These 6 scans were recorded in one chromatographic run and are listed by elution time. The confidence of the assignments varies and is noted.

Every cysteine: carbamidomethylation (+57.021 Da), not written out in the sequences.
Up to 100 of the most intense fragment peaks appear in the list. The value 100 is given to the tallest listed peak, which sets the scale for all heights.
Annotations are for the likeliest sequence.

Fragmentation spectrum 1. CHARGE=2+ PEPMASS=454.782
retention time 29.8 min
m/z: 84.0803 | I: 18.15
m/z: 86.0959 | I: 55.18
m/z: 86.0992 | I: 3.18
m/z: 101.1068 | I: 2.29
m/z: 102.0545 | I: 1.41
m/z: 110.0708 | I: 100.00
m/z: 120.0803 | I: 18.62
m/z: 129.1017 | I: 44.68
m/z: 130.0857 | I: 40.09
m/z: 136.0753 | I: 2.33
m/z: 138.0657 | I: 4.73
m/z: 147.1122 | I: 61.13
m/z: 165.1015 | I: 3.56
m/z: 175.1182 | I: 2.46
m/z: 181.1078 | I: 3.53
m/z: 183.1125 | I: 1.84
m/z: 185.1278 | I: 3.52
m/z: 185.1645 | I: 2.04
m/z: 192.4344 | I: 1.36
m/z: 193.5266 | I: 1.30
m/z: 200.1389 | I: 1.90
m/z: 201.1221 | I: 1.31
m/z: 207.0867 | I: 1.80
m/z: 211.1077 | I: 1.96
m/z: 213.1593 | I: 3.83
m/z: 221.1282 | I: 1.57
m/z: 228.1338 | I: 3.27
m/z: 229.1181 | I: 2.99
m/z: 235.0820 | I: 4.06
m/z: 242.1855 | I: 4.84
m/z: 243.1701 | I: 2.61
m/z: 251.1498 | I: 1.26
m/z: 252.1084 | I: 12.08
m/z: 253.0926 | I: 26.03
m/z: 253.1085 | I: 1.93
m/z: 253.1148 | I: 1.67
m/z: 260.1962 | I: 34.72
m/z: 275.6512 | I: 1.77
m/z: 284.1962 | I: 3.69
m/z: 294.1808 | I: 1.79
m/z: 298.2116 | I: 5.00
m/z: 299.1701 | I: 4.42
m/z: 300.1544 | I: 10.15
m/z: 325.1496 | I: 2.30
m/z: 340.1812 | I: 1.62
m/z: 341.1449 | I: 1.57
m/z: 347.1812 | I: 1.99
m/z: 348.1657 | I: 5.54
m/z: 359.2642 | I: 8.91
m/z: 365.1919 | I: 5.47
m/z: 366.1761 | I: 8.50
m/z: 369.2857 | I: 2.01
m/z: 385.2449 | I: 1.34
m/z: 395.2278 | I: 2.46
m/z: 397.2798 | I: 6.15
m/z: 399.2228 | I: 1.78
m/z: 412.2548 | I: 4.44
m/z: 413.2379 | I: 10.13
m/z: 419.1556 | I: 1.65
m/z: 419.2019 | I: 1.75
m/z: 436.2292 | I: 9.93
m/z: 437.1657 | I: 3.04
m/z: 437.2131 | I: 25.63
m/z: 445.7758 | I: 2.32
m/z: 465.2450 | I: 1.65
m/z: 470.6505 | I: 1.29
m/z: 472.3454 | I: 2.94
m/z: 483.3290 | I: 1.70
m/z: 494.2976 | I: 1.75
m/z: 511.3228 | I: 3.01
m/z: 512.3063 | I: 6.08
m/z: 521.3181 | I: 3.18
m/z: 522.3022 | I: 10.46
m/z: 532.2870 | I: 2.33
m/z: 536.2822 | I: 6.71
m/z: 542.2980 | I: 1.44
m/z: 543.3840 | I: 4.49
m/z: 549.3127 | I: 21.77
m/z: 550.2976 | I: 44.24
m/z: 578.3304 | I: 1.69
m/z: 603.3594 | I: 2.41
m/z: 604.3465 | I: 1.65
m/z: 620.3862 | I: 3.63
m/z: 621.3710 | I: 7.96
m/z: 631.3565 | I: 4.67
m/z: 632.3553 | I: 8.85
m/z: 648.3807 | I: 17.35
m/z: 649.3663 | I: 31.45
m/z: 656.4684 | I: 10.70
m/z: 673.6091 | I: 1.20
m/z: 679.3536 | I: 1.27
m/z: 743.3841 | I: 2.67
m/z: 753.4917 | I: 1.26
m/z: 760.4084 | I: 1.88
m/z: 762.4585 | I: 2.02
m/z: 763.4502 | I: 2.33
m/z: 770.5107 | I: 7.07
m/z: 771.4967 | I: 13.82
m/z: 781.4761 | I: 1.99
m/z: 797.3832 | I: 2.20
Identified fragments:
immonium K-NH3	84.0803
immonium L/I	86.0959
immonium K	101.1068
immonium H	110.0708
y1-H2O	129.1017
y1-NH3	130.0857
y1	147.1122
int LA	185.1278
int LV-CO	185.1645
int N(deam)L-CO	201.1221
int LV	213.1593
int N(deam)L	229.1181
b2-H2O	235.0820
y2-H2O	242.1855
y2-NH3	243.1701
b2	253.0926
y2	260.1962
b5++	275.6512
int ALV	284.1962
int LAL	298.2116
int N(deam)LA	300.1544
b3-H2O	348.1657
y3	359.2642
b3	366.1761
int LALV	397.2798
int N(deam)LAL	413.2379
b4-H2O	419.2019
b4	437.2131
p-H2O++	445.7758
y4	472.3454
a5	522.3022
b5-H2O	532.2870
y5	543.3840
b5	550.2976
a6	621.3710
b6-H2O	631.3565
b6	649.3663
y6	656.4684
y7	771.4967
First choice: HN(deam)LALVLK, near certain
Stretches of unproven order: none

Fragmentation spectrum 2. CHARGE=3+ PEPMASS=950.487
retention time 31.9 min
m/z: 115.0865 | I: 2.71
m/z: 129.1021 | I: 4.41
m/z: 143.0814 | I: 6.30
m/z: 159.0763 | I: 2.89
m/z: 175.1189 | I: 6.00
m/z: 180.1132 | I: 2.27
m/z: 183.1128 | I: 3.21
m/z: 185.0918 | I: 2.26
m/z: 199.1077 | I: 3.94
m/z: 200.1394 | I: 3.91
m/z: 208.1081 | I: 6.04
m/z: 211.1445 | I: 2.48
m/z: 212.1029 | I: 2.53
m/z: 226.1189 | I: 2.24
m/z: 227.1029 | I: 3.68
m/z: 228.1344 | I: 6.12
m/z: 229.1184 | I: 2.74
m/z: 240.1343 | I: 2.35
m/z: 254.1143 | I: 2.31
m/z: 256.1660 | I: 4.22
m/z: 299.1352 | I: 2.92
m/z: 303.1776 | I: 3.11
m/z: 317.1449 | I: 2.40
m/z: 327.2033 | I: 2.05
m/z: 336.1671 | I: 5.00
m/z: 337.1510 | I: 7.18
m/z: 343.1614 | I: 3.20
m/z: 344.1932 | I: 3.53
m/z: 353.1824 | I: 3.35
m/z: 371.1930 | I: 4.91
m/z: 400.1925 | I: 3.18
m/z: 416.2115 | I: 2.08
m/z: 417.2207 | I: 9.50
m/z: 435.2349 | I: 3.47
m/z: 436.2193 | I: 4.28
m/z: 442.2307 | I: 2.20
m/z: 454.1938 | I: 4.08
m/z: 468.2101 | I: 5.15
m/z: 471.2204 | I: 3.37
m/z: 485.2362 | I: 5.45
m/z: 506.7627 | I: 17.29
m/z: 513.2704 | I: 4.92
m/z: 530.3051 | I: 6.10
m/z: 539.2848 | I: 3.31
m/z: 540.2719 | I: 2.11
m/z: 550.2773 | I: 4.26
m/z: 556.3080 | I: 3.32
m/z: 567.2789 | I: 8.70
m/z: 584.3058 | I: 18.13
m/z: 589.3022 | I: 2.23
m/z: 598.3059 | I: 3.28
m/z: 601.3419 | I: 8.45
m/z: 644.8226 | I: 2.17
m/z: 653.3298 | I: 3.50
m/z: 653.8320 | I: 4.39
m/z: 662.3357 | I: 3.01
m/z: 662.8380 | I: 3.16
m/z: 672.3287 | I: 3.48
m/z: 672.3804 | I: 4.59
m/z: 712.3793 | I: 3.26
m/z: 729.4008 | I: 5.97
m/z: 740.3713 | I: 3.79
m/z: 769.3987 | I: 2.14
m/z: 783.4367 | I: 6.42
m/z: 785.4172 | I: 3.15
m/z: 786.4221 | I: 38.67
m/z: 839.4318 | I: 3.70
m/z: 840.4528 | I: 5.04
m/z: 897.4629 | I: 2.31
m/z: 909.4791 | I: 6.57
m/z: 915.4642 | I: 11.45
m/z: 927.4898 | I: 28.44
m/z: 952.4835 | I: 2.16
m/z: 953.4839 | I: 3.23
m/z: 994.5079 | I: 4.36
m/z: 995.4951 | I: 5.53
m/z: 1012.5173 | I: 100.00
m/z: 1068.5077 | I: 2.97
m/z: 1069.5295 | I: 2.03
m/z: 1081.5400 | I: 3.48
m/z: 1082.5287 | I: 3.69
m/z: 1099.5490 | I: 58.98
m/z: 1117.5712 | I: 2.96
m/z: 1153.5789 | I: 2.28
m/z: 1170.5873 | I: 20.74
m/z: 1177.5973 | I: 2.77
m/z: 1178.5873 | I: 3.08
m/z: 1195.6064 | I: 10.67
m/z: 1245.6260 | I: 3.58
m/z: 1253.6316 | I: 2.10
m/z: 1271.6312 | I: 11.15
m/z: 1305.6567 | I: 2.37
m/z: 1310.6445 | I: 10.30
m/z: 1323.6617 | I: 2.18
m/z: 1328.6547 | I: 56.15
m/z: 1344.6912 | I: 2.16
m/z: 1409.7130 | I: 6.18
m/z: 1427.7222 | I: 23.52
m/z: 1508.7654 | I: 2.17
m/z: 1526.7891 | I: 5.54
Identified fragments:
a2	115.0865
b2	143.0814
int GT	159.0763
y1	175.1189
int SP	185.0918
int PE-CO	199.1077
int VQ-CO	200.1394
int PE	227.1029
int VQ	228.1344
int LD	229.1184
b3	256.1660
y2	303.1776
int GTAS	317.1449
int VQV	327.2033
int LDN	343.1614
b4-H2O	353.1824
b4	371.1930
y3-NH3	400.1925
y3	417.2207
int LDNV	442.2307
b5-NH3	468.2101
b5	485.2362
y10++	506.7627
y4	530.3051
y11++	550.2773
a6	556.3080
b6-NH3	567.2789
b6	584.3058
b12-H2O++	589.3022
b12++	598.3059
y5	601.3419
b13-H2O++	653.3298
b13-H2O++ M+1	653.8320
b13++	662.3357
b13++ M+1	662.8380
y6	672.3804
y7-NH3	712.3793
y7	729.4008
y8-NH3	769.3987
y8	786.4221
b9-NH3	839.4318
y9	915.4642
y10-H2O	994.5079
y10-NH3	995.4951
y10	1012.5173
y22++	1069.5295
y11-H2O	1081.5400
y11-NH3	1082.5287
y11	1099.5490
y12	1170.5873
b12-H2O	1177.5973
b12-NH3	1178.5873
b12	1195.6064
y13-H2O	1253.6316
y13	1271.6312
b13-H2O	1305.6567
y14-H2O	1310.6445
b13	1323.6617
y14	1328.6547
y15-H2O	1409.7130
y15	1427.7222
y16	1526.7891
First choice: AALDNVKSGSH(ox)VQVVGTASPEGGAALNQR, toss-up

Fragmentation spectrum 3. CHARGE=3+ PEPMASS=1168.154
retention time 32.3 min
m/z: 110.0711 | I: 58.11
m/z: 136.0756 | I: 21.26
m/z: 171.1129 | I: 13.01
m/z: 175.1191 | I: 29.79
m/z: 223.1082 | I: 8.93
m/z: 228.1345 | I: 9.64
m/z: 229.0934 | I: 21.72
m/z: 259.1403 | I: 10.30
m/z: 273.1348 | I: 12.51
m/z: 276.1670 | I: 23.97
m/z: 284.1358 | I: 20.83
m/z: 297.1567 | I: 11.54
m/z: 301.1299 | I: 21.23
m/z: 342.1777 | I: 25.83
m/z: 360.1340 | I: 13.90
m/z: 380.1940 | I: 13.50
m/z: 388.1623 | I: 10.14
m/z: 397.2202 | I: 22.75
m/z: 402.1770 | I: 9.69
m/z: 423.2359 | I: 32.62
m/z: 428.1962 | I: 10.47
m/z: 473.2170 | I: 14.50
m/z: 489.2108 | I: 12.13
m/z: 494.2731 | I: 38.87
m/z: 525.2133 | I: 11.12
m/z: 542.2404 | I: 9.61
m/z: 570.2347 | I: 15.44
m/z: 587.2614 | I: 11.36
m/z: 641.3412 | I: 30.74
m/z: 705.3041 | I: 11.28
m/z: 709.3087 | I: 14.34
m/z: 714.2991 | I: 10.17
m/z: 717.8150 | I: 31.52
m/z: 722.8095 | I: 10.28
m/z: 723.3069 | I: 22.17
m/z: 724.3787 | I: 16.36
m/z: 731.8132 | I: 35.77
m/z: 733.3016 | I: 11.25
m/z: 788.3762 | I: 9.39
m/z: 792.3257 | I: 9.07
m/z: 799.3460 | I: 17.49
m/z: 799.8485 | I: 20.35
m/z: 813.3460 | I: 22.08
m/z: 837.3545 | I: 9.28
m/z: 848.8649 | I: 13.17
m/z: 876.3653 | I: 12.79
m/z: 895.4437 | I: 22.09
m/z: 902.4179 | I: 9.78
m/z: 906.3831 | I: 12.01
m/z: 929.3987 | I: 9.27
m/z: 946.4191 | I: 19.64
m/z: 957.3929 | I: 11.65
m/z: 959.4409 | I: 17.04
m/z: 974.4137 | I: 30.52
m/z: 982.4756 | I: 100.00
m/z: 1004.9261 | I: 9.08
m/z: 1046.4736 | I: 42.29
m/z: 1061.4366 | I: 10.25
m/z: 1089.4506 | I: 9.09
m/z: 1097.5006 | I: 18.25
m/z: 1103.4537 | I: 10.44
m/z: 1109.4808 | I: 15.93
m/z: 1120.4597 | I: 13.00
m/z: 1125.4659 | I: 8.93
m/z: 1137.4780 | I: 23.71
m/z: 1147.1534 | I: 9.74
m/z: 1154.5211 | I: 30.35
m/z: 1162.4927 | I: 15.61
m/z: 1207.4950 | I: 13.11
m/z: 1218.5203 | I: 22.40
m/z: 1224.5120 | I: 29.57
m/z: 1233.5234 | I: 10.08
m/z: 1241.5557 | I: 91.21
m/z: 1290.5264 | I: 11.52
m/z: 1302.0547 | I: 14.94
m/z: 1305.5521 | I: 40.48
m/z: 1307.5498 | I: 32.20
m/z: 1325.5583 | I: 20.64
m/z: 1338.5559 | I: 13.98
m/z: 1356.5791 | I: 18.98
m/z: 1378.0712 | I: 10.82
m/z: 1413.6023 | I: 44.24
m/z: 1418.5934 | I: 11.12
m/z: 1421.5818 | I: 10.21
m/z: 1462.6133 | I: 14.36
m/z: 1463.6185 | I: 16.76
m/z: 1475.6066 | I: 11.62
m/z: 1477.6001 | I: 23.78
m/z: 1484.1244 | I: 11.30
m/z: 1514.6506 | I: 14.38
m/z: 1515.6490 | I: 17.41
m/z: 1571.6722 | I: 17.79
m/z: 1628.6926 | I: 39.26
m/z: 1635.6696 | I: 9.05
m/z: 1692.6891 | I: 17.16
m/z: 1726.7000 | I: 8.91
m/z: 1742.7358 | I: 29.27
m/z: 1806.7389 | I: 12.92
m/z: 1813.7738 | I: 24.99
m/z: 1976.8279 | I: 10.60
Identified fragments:
immonium H	110.0711
immonium Y	136.0756
b2	171.1129
y1	175.1191
b3	228.1345
int GGN	229.0934
y2-NH3	259.1403
y2	276.1670
b4	342.1777
int NMN	360.1340
int YSH	388.1623
int THY	402.1770
y3	423.2359
b5	473.2170
int HYST	489.2108
y4	494.2731
b6-NH3	570.2347
b6	587.2614
y5	641.3412
b13-H2O++	722.8095
b13-NH3++	723.3069
b13++	731.8132
b7-NH3	733.3016
b14++	813.3460
b8	837.3545
b15++	848.8649
b16++	906.3831
a9	946.4191
b9-NH3	957.3929
b9	974.4137
a10	1109.4808
b10-NH3	1120.4597
b10	1137.4780
b11-NH3	1207.4950
b11	1224.5120
b12-H2O	1307.5498
b12	1325.5583
b13	1462.6133
b13 M+1	1463.6185
First choice: IGGNMNYSHYSTHYAN(deam)GGNGDSGDSGNMFAFTR with an M+2 precursor, likely or IGGNMNYSHYSTHYANGGNGDSGDSGNMFAFTR with an M+3 precursor, long shot or IGGNMNYSHYSTHYANGGN(deam)GDSGDSGNMFAFTR with an M+2 precursor, long shot

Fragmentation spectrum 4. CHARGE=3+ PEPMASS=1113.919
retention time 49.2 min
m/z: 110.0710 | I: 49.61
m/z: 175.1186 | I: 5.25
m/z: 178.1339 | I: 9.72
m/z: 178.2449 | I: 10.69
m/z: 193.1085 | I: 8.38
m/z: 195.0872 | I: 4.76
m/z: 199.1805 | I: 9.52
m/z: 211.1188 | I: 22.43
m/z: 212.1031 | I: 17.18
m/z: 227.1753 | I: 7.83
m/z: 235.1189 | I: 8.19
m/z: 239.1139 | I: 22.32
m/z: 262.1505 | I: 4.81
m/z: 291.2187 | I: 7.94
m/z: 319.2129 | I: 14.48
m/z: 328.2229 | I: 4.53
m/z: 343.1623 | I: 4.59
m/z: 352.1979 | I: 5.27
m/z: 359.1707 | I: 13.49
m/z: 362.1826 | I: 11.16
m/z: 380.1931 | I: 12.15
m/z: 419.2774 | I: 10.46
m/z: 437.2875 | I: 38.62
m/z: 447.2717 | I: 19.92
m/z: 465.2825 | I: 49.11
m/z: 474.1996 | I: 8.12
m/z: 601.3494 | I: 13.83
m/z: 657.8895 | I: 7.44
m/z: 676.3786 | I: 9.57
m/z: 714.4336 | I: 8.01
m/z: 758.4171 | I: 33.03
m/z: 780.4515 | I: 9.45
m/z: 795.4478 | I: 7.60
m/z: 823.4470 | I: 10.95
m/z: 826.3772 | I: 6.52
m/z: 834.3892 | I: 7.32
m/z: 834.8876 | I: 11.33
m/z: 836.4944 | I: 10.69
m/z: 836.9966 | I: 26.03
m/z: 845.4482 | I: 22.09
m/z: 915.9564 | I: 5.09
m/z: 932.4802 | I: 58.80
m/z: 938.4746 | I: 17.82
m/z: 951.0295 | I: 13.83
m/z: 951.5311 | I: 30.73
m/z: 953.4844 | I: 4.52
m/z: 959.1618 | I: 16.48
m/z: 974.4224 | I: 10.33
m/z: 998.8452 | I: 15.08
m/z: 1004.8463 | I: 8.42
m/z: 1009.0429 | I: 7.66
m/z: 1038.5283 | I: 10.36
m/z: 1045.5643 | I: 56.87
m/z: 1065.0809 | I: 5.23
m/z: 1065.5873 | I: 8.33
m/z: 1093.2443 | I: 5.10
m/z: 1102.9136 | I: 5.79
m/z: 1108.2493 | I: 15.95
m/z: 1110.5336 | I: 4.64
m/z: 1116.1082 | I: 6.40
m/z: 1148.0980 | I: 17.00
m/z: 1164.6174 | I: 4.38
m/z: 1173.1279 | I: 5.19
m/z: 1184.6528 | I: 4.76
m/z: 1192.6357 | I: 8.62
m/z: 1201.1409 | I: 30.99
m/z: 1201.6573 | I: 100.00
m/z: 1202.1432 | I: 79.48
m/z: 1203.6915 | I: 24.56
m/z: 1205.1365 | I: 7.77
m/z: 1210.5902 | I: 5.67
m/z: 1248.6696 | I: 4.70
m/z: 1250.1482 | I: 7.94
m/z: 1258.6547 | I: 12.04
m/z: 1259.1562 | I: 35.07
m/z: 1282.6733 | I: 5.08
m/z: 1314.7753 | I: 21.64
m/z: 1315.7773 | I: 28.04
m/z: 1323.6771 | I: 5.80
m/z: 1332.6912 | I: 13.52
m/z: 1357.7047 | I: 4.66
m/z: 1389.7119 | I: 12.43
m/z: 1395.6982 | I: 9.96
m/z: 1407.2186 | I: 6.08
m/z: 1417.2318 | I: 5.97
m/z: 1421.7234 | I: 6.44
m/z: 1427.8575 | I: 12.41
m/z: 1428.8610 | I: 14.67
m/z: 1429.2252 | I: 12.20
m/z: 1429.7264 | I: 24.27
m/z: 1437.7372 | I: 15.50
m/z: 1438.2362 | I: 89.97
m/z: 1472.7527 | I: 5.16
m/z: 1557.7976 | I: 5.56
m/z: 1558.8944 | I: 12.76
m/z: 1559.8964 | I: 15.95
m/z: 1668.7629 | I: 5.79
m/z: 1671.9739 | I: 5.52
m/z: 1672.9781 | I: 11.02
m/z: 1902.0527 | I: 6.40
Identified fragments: nothing assigned
First choice: unidentified

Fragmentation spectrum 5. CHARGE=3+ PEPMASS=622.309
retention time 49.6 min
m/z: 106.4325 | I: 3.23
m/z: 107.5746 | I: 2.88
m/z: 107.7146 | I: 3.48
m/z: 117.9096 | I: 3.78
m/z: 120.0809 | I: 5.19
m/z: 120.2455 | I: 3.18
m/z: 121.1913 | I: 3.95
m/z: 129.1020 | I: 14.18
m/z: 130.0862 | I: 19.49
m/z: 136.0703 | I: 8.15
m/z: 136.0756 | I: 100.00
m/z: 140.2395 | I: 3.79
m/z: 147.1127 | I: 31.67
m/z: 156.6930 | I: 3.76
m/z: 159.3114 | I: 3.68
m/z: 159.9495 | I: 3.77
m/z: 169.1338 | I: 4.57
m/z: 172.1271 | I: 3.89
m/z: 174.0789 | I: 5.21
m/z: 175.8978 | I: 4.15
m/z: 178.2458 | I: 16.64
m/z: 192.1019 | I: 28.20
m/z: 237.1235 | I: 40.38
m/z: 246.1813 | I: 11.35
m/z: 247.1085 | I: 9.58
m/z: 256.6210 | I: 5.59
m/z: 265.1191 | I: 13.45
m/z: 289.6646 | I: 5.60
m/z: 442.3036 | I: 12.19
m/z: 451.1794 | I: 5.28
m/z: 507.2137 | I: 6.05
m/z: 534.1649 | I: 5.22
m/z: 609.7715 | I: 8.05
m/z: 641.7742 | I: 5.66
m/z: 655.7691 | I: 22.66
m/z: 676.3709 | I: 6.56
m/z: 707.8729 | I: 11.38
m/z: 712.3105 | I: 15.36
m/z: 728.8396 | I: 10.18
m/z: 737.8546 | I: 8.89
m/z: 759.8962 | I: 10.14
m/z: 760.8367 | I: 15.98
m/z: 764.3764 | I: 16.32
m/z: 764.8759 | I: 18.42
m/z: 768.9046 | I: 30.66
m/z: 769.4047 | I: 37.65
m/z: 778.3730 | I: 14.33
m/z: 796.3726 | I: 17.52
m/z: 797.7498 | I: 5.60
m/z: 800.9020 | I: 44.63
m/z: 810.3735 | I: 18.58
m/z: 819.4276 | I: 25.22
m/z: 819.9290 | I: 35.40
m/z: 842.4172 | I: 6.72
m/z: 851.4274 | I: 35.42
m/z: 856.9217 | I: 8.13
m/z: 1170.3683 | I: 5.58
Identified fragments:
y1-H2O	129.1020
y1-NH3	130.0862
immonium Y	136.0756
y1	147.1127
a2	237.1235
y2	246.1813
b2-H2O	247.1085
b2	265.1191
y4	442.3036
b4	451.1794
y12++	707.8729
y14-CH4SO++	768.9046
y14-CH4SO++ M+1	769.4047
y14++	800.9020
y15-CH4SO++	819.4276
y15-CH4SO++ M+1	819.9290
y15-H2O++	842.4172
y15++	851.4274
First choice: YTADVIYGM(ox)LELPVVK, carrying a potassium ion in place of a proton (+37.956 Da) at an undetermined site, long shot or YTADVIYGM(ox)LEIPVVK plus a potassium ion in place of a proton (+37.956 Da), site not determined, long shot

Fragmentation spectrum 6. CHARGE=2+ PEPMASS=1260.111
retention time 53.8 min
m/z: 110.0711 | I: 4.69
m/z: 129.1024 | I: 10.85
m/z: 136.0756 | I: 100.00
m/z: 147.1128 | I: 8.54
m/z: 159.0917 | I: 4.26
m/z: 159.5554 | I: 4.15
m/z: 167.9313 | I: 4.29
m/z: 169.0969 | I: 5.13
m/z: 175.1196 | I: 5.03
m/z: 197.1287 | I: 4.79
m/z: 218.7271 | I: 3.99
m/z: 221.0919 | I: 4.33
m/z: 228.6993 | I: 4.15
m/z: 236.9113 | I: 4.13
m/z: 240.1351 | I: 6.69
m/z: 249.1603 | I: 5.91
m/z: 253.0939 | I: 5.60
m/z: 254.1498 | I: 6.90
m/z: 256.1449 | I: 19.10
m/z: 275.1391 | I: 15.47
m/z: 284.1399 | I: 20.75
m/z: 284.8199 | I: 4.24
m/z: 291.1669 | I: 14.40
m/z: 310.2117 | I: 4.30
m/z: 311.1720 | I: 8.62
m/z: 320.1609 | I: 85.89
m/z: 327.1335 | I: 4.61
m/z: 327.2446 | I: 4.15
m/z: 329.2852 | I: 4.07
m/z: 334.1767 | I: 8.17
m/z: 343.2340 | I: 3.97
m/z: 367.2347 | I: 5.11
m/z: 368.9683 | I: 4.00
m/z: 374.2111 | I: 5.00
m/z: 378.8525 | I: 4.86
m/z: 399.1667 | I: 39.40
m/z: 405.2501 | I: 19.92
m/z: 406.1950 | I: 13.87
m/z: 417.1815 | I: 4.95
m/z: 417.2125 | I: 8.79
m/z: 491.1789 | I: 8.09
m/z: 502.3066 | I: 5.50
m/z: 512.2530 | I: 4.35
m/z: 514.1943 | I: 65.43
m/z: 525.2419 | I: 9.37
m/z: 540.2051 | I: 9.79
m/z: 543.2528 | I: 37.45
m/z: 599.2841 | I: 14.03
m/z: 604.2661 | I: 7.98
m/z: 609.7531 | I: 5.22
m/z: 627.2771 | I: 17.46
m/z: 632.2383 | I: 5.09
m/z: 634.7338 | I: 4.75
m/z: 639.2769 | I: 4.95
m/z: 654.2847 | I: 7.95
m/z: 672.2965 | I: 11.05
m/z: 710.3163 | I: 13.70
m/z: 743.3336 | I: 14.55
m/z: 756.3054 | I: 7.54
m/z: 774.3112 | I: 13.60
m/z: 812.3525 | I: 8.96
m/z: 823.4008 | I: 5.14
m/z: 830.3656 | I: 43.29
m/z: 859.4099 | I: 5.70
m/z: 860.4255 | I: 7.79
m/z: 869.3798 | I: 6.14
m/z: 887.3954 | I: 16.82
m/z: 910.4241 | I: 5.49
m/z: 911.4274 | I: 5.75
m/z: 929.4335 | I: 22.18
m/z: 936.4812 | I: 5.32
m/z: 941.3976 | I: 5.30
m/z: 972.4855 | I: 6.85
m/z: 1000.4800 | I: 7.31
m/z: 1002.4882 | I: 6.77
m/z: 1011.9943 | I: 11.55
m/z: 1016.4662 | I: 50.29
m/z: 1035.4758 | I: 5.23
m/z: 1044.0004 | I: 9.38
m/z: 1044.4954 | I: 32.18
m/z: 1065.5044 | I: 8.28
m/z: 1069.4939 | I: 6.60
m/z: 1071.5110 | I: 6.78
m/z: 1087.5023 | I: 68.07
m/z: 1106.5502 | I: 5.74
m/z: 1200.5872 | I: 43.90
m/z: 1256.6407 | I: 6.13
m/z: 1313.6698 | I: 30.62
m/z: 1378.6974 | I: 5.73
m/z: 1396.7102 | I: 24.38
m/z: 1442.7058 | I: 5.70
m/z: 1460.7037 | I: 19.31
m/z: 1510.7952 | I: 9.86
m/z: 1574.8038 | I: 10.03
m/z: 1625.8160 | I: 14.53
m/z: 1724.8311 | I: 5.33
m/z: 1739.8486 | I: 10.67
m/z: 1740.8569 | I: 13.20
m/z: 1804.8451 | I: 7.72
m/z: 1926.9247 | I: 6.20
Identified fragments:
immonium H	110.0711
a2	129.1024
immonium Y	136.0756
y1	147.1128
immonium W	159.0917
int GY	221.0919
int HN(deam)	253.0939
int PW-CO	256.1449
int PW	284.1399
y3	291.1669
b3	320.1609
int GYL	334.1767
int YLP	374.2111
int PWD	399.1667
y4	406.1950
int DDIM(ox)	491.1789
int LPWD	512.2530
int PWDD	514.1943
y5-H2O	525.2419
y5	543.2528
int PWDDI	627.2771
y6-H2O	654.2847
y6	672.2965
y7	743.3336
int PWDDIM(ox)	774.3112
y8-H2O	812.3525
y8	830.3656
y9-H2O	911.4274
y9	929.4335
y19-CH4SO++	1011.9943
y10	1016.4662
y19-NH3++	1035.4758
y19++	1044.0004
y11-H2O	1069.4939
y11	1087.5023
y12	1200.5872
y13	1313.6698
y14-CH4SO	1396.7102
y14-H2O	1442.7058
y14	1460.7037
y17-CH4SO	1739.8486
y17-CH4SO M+1	1740.8569
First choice: VGYLPWDDIM(ox)LLASVSAEHN(deam)GSK, near certain
Stretches of unproven order: V1-Y3, P5-I9, G21-S22

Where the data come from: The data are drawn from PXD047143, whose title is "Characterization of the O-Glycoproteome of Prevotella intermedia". The sample was obtained from Prevotella intermedia ATCC 25611 = DSM 20706. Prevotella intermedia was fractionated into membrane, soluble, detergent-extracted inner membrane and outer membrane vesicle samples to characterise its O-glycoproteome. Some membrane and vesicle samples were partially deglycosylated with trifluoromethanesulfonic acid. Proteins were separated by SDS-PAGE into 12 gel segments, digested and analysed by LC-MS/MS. The sample: strain: ATCC 25611. The proteins had been digested by trypsin. The measurements were made on Orbitrap Fusion Lumos.